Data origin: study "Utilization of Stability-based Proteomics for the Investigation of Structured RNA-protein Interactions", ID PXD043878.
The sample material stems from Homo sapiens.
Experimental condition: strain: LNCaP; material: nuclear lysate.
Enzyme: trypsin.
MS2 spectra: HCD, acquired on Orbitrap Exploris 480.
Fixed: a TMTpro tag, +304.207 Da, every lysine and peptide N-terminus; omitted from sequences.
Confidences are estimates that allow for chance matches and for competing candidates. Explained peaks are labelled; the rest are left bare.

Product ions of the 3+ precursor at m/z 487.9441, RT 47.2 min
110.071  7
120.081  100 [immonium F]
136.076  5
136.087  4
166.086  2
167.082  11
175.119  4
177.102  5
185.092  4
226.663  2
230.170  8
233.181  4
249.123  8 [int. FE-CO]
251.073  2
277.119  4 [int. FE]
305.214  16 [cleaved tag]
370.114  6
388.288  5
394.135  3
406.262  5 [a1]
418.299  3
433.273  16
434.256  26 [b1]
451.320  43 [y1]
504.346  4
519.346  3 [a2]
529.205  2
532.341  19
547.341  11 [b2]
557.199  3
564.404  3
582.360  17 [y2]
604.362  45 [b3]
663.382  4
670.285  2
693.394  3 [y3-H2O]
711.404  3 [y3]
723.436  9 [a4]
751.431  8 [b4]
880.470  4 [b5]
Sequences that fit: {"ELGFEMK": "99%"}
Precursor mass error: -6.1 ppm
Explained intensity: 70%
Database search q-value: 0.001
Source protein: Nucleolar protein 14 (NOP14, P78316)
Residues: 259-265